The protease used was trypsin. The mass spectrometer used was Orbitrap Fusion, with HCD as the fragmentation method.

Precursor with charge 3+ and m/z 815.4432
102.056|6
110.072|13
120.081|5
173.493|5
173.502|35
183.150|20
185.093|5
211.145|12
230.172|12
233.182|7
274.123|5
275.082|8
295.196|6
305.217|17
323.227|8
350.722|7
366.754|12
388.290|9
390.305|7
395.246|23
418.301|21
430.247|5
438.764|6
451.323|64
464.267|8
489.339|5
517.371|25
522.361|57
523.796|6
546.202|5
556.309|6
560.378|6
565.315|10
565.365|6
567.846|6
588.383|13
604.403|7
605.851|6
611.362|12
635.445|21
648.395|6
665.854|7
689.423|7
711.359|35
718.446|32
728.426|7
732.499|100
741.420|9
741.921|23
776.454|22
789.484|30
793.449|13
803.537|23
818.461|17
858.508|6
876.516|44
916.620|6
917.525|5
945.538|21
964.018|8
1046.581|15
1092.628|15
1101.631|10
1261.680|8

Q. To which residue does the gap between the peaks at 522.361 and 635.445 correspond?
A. Subtraction gives 113.084, which matches the residue mass of leucine or isoleucine (L/I) (113.084).

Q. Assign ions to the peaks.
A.
732.499	y4
451.323	y1
522.361	y2
876.516	b6
718.446	b4
789.484	b5
517.371	b2
418.301	b1
635.445	y3
183.150	internal PL-CO
305.217	tag ion
211.145	internal PL
366.754	y4²⁺
275.082	internal NC(+57.02)
604.403	b3
390.305	a1
858.508	b6-H2O
185.093	internal SP
274.123	internal C(+57.02)L

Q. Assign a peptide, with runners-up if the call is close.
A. (+304.21)-IVSNASC(+57.02)TTNC(+57.02)LSPLAK(+304.21) - 99%

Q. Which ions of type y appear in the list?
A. y1, y2, y3 and y4.